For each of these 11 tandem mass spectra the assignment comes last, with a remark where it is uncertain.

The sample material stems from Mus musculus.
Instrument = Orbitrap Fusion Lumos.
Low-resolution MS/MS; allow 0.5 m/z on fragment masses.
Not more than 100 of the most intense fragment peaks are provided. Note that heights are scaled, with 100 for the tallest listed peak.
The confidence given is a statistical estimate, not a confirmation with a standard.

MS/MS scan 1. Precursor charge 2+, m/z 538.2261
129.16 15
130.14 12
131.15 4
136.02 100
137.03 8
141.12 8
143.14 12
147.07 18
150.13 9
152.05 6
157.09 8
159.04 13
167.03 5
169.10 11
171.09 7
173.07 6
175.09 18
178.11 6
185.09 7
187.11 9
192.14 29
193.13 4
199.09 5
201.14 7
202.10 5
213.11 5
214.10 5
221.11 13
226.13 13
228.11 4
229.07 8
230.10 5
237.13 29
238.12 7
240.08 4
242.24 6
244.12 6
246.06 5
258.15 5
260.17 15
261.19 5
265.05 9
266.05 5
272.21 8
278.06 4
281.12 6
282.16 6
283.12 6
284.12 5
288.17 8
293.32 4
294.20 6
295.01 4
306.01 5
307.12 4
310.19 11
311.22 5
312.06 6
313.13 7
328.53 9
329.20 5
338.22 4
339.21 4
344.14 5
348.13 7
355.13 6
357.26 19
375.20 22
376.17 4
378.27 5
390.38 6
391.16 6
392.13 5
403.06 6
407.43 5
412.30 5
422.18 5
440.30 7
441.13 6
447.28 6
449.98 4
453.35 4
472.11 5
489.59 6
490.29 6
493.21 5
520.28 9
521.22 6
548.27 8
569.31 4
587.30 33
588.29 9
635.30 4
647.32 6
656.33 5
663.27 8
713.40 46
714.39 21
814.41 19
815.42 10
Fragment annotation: y7-H3PO4 (713.40) | y5 (587.30) | a2 (237.13) | y3 (375.20) | y7-H3PO4 isotope (714.39) | y3-H2O or y7-H3PO4 2+ (357.26) | y8-H3PO4 (814.41) | y1 (175.09) | y8-H3PO4 isotope (815.42) | b2 (265.05) | y5 isotope (588.29) | y2 (288.17) | y4 (490.29) | b4-H3PO4 (391.16) | y6-H3PO4 (656.33) | y3 isotope (376.17)
Best candidate: YTGS[+79.9663]PDSLR
ID confidence: 99%
Monoisotopic mass: 1074.4383 Da

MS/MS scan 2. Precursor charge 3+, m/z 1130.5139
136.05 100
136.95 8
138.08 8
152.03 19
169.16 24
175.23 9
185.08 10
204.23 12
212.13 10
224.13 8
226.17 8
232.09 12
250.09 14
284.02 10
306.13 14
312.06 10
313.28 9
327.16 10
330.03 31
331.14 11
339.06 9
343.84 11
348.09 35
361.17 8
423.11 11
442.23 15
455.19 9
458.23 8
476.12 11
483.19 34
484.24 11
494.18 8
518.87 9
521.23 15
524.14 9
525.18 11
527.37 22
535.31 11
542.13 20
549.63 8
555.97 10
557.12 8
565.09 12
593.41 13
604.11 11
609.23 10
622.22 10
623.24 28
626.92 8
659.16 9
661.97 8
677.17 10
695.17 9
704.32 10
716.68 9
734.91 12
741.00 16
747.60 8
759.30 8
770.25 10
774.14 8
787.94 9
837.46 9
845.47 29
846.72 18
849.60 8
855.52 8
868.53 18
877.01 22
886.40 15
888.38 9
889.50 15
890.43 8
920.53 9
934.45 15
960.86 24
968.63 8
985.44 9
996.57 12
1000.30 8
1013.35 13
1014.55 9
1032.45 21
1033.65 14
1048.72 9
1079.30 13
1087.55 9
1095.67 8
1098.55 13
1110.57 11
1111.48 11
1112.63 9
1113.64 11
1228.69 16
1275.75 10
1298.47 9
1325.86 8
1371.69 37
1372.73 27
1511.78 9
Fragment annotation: b15 (1371.69) | b5 (483.19) | b9 (845.47) | b15 isotope (1372.73) | b19 2+ (868.53) | b11 (1013.35) | b13 2+ (593.41) | b16 2+ (734.91) | b11-NH3 (996.57) | b12-H2O (1110.57) | b5 isotope (484.24) | b3-H2O (212.13) | b4 (327.16) | y13-H3PO4 (1298.47) | b11 isotope (1014.55) | y9-H3PO4 (855.52)
Best candidate: ASAPRPPPAPADGADPAPVEESEARPDGEGS[+79.9663]PSK
ID confidence: 75%
Could also be: ASAPRPPPAPADGADPAPVEES[+79.9663]EARPDGEGSPSK [10%]; ASAPRPPPAPADGADPAPVEESEARPDGEGSPS[+79.9663]K [10%]
Species: Mus musculus

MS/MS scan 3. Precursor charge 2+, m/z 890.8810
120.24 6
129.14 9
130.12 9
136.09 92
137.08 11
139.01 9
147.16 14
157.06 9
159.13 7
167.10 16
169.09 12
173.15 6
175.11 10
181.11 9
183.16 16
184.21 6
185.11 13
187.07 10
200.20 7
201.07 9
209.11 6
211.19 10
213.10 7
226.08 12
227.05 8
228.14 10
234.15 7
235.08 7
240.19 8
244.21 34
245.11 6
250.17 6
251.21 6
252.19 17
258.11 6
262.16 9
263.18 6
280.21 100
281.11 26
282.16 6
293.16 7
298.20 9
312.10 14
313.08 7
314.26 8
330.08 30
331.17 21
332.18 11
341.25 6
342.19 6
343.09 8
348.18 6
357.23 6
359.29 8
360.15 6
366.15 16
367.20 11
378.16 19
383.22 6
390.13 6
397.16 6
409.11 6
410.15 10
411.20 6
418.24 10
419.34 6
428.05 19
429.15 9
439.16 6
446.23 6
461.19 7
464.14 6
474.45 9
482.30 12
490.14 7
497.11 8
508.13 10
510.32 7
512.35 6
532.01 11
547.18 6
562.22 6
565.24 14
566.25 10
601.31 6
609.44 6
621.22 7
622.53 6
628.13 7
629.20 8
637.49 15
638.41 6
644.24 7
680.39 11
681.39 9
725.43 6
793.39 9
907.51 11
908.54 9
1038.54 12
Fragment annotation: b3-H3PO4 (280.21) | imm Y (136.09) | y2 (244.21) | b3 (378.16) | b2-H3PO4 (167.10) | y5 (565.24) | y1 (147.16) | y9 (1038.54) | b5-H3PO4 (482.30) | y6 (680.39) | y8 (907.51) | y4 (418.24) | y7 (793.39) | y1-NH3 (130.12) | y1-H2O (129.14) | y3-NH3 (314.26) | b6-H2O (725.43) | y10 2+ (601.31) | b5-H2O (562.22) | imm F (120.24)
Best candidate: S[+79.9663]PLSDYMNLDFSSPK
ID confidence: 50%
Could also be: SPLS[+79.9663]DYMNLDFSSPK [45%]
Species: Mus musculus

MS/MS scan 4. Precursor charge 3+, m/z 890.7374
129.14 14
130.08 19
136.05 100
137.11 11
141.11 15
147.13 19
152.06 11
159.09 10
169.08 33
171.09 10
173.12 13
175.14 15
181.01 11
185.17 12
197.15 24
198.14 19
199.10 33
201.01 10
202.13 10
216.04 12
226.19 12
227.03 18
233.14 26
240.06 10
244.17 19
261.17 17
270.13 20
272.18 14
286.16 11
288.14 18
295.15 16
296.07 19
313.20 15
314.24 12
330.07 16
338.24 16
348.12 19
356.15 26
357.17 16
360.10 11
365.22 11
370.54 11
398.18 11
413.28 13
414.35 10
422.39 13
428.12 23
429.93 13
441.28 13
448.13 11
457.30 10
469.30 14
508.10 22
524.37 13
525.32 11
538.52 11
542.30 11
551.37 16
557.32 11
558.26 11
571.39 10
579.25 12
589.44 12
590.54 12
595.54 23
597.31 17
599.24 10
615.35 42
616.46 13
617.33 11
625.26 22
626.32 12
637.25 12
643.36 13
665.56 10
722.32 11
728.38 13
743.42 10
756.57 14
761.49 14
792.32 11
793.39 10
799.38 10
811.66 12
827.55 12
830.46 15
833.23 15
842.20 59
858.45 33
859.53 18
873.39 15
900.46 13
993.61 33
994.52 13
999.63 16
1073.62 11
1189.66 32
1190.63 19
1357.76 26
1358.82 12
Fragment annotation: imm Y (136.05) | y5 (615.35) | y8 (993.61) | precursor-H3PO4 3+ (858.45) | y10 (1189.66) | b5-H2O (356.15) | y12 (1357.76) | y10 2+ (595.54) | y1 (147.13) | y1-NH3 (130.08) | y10 isotope (1190.63) | y15 2+ (873.39) | b2-H2O (141.11) | y7 (830.46) | y1-H2O (129.14) | y5 isotope (616.46) | b8-H3PO4 (643.36) | y8 isotope (994.52) | y12 isotope (1358.82) | b7-H2O (542.30) | y6 (743.42) | b2 (159.09)
Best candidate: SAGASGET[+79.9663]PSQPYPAPVYSQPEELK
ID confidence: 60%
Could also be: SAGAS[+79.9663]GETPSQPYPAPVYSQPEELK [15%]; SAGASGETPS[+79.9663]QPYPAPVYSQPEELK [10%]; anything else [15%]
Species: Mus musculus

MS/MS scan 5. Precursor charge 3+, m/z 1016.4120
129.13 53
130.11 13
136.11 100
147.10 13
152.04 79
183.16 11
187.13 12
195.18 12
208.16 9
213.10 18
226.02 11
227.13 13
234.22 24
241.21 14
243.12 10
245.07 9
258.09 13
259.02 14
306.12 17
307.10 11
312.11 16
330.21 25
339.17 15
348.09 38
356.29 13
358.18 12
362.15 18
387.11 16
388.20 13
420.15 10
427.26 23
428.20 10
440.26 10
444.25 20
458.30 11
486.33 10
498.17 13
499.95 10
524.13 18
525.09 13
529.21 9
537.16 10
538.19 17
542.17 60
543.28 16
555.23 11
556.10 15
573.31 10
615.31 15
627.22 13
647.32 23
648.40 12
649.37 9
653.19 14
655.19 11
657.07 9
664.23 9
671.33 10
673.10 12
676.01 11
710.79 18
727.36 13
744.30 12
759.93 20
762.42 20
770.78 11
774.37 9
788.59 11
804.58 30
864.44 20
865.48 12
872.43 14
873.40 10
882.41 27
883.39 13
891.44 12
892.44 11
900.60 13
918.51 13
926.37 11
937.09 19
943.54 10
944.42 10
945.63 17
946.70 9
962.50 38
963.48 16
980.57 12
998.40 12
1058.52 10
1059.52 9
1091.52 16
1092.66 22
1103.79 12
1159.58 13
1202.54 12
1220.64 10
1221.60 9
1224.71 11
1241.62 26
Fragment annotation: none
Best candidate: not identified

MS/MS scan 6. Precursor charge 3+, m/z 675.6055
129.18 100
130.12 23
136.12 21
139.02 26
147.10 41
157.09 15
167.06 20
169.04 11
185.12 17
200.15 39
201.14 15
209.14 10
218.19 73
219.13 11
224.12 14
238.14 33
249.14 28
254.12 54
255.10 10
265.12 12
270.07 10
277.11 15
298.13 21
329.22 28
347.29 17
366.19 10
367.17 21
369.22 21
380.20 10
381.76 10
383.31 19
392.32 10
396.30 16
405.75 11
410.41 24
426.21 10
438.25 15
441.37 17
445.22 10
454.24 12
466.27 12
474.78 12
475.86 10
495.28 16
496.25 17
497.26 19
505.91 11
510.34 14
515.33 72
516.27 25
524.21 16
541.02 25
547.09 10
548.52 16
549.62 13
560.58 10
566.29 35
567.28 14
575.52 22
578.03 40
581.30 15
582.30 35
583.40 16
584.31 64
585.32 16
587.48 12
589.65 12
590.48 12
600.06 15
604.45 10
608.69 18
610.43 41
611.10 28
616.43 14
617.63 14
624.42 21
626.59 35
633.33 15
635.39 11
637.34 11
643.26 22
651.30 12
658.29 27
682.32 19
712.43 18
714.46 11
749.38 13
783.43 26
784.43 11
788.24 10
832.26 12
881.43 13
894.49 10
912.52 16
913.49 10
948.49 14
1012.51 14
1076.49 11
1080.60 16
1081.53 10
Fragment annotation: y1-H2O (129.18) | y2 (218.19) | y5 (515.33) | y6-H3PO4 (584.31) | b3-H3PO4 (254.12) | y1 (147.10) | y2-H2O (200.15) | b6-H3PO4 (582.30) | y8-H3PO4 (783.43) | y5 isotope (516.27) | precursor-H3PO4 3+ (643.26) | b2-H3PO4 (167.06) | y6 (682.32) | y7-H3PO4 (712.43) | y3 (347.29) | y6-H3PO4 isotope (585.32) | b6-H3PO4 isotope (583.40) | b7-H3PO4 (749.38) | y8 (881.43) | b2 (265.12) | b5-H3PO4 (454.24) | y8-H3PO4 isotope (784.43) | y9 2+ (505.91)
Best candidate: S[+79.9663]PSEAKS[+79.9663]PAEAKS[+79.9663]PAEAK
ID confidence: 80%
Could also be: SPS[+79.9663]EAKS[+79.9663]PAEAKS[+79.9663]PAEAK [20%]
Species: Mus musculus

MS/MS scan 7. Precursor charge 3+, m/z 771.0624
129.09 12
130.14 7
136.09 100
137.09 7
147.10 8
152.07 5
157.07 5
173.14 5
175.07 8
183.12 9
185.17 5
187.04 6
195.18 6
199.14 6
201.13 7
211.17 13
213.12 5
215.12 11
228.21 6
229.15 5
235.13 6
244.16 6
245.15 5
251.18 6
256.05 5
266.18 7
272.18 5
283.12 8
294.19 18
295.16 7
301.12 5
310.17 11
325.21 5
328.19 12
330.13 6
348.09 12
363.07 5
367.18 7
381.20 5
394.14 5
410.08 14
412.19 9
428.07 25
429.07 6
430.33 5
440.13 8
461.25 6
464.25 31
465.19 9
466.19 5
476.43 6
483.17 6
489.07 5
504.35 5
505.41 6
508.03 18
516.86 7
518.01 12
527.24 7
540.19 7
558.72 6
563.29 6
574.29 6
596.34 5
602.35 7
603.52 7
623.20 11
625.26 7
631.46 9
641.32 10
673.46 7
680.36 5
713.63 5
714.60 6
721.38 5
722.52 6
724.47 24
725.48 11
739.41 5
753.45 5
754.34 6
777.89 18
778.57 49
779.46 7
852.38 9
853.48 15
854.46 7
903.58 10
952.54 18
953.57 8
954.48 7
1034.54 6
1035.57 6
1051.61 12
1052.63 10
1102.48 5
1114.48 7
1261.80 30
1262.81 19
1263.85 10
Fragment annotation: y12 (1261.80) | y7 (724.47) | y12 isotope (1262.81) | y9 (952.54) | y15 2+ (777.89) | y8 (853.48) | y10 (1051.61) | y1-H2O (129.09) | y7 isotope (725.48) | y10 isotope (1052.63) | y12 2+ or b14-H3PO4 2+ (631.46) | b2 (175.07) | y9 isotope (953.57) | y8 isotope (854.46) | y2-H2O (228.21) | b2-H2O (157.07) | b4-H2O (301.12)
Best candidate: SSSGEAGT[+79.9663]PPVPIVVEPARPGVK
ID confidence: 55%
Could also be: SSS[+79.9663]GEAGTPPVPIVVEPARPGVK [25%]; SS[+79.9663]SGEAGTPPVPIVVEPARPGVK [10%]
Species: Mus musculus

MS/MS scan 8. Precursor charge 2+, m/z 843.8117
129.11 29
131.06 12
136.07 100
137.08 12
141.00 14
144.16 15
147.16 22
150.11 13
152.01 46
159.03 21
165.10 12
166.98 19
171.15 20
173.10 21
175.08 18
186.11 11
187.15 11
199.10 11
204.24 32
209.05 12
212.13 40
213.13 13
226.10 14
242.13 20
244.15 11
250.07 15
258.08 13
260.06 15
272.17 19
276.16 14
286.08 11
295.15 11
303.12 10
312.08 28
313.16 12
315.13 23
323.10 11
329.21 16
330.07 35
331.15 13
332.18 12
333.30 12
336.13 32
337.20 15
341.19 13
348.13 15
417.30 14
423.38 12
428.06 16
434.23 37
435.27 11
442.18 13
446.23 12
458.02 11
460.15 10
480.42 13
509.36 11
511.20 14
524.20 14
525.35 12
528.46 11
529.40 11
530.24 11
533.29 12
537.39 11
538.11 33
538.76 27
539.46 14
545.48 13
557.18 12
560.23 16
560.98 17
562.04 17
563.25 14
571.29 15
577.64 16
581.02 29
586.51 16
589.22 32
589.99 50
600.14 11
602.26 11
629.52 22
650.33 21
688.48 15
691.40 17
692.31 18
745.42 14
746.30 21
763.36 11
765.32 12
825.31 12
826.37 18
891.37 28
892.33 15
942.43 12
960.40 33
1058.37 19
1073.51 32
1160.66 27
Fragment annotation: b3-H2O (212.13) | y4 (434.23) | y2 (204.24) | y1-H2O (129.11) | y9-H3PO4 (891.37) | y1 (147.16) | y6 (650.33) | b2 (159.03) | y10-H3PO4 (1058.37) | y9-H3PO4 isotope (892.33) | b2-H2O (141.00) | y5 (563.25) | b4 (331.15) | y7 (765.32) | y3 (333.30) | a2 (131.06) | y2-H2O (186.11) | y4 isotope (435.27)
Best candidate: ASATSLS[+79.9663]GS[+79.9663]DSETEGK
ID confidence: 70%
Could also be: ASATS[+79.9663]LSGS[+79.9663]DSETEGK [25%]
Species: Mus musculus

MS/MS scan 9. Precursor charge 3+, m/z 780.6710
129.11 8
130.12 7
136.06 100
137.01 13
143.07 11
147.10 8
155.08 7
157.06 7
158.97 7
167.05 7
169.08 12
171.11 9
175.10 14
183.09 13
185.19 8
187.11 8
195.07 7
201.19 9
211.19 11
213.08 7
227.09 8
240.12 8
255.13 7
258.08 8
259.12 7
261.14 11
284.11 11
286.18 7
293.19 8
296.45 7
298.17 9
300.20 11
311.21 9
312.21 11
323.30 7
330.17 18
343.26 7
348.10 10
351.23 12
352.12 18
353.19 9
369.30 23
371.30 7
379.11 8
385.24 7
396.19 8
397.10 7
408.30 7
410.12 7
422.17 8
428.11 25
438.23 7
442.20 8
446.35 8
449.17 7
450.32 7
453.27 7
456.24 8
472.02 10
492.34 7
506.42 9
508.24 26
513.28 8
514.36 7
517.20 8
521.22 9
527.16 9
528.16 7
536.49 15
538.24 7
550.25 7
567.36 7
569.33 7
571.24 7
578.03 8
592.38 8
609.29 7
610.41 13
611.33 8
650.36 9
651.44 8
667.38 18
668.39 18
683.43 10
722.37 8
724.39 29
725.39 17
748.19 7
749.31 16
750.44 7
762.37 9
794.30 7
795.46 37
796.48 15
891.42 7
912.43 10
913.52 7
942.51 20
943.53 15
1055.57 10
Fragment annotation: y9 (795.46) | y8 (724.39) | y3 (369.30) | y10 (942.51) | y7 (667.38) | y8 isotope (725.39) | y9 isotope (796.48) | y10 isotope (943.53) | y1 (175.10) | b2-H3PO4 (183.09) | y6 (610.41) | b4-H3PO4 or y3-H2O (351.23) | y11 (1055.57) | b7-H3PO4 or y7-NH3 (650.36) | y5 (513.28) | y6-H2O (592.38) | y3 2+ (185.19) | y4 (456.24) | b4 (449.17) | y4-H2O (438.23) | y2-NH3 (255.13)
Best candidate: IS[+79.9663]PAPSDSS[+79.9663]PGELFAGGPGSPPR
ID confidence: 50%
Could also be: ISPAPS[+79.9663]DSS[+79.9663]PGELFAGGPGSPPR [20%]; ISPAPSDS[+79.9663]S[+79.9663]PGELFAGGPGSPPR [10%]; IS[+79.9663]PAPSDS[+79.9663]SPGELFAGGPGSPPR [10%]
Species: Mus musculus

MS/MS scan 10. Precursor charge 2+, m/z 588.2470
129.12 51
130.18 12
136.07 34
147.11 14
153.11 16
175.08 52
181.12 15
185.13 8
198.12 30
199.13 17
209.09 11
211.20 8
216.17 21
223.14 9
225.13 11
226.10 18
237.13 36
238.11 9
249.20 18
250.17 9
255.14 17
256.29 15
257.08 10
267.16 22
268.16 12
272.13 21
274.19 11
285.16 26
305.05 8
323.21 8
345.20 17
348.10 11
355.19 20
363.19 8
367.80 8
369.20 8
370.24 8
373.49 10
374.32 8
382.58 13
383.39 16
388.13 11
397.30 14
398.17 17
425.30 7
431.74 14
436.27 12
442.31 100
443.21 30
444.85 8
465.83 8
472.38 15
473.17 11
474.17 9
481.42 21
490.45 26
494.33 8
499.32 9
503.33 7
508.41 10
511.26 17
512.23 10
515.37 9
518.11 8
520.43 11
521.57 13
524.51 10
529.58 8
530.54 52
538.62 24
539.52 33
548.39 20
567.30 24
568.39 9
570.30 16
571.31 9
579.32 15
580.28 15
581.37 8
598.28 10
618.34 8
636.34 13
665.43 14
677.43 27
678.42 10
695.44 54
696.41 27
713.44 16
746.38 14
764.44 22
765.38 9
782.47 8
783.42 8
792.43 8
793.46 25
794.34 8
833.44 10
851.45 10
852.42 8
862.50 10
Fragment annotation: y4 (442.31) | y7-H3PO4 (695.44) | y1 (175.08) | precursor-H3PO4 2+ (539.52) | b2-H2O (198.12) | y4 isotope (443.21) | b3-H3PO4 (285.16) | y7 (793.46) | b5 (567.30) | b2 (216.17) | a3 (355.19) | y5-H3PO4 (511.26) | y3 (345.20) | precursor-H2O 2+ (579.32) | b6-H3PO4 (636.34) | y2 (274.19) | y6-H3PO4 (598.28) | y8-H3PO4 (862.50) | b5 isotope (568.39) | y7 isotope (794.34) | y5 2+ (305.05) | y4-NH3 (425.30)
Best candidate: KSS[+79.9663]PSS[+79.9663]PAVR
ID confidence: 95%
Could also be: KSS[+79.9663]PS[+79.9663]SPAVR [5%]
Monoisotopic mass: 1174.4785 Da | Species: Mus musculus

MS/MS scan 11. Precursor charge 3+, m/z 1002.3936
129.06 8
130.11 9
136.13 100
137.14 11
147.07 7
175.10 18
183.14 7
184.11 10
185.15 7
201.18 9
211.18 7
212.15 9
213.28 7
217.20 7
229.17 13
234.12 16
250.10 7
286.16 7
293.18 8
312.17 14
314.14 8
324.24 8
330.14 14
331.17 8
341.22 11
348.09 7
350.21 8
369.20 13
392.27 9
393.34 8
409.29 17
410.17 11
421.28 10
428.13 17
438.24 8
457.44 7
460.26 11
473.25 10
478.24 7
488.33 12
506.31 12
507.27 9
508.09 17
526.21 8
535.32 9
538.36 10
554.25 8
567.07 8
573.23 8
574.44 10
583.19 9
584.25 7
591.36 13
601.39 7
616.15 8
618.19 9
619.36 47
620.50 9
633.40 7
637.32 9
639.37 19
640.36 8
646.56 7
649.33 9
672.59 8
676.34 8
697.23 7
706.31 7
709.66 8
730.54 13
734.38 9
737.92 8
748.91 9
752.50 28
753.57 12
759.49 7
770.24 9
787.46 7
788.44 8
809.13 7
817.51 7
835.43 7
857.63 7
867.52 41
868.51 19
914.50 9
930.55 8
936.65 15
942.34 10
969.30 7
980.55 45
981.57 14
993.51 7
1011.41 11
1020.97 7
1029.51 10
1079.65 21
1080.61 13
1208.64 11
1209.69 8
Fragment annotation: imm Y (136.13) | y8 (980.55) | y7 (867.52) | y6 (752.50) | y9 (1079.65) | y7 isotope (868.51) | y5 (639.37) | y1 (175.10) | y3 (409.29) | y8 isotope (981.57) | y2-NH3 (229.17) | y9 isotope (1080.61) | y6 isotope (753.57) | y10 (1208.64) | y4 (538.36) | a2 (184.11) | b6 (649.33) | y12 2+ (770.24) | b2 (212.15) | y3-NH3 (392.27) | b12 2+ or y6-H2O (734.38) | y10 isotope (1209.69) | y5 isotope (640.36) | b17-H3PO4 2+ (1020.97)
Best candidate: NPPPQDYES[+79.9663]DDES[+79.9663]YEVLDLTEYAR
ID confidence: 45%
Could also be: NPPPQDY[+79.9663]ES[+79.9663]DDESYEVLDLTEYAR [20%]; NPPPQDYESDDES[+79.9663]Y[+79.9663]EVLDLTEYAR [10%]; NPPPQDY[+79.9663]ESDDES[+79.9663]YEVLDLTEYAR [10%]; anything else [15%]
Species: Mus musculus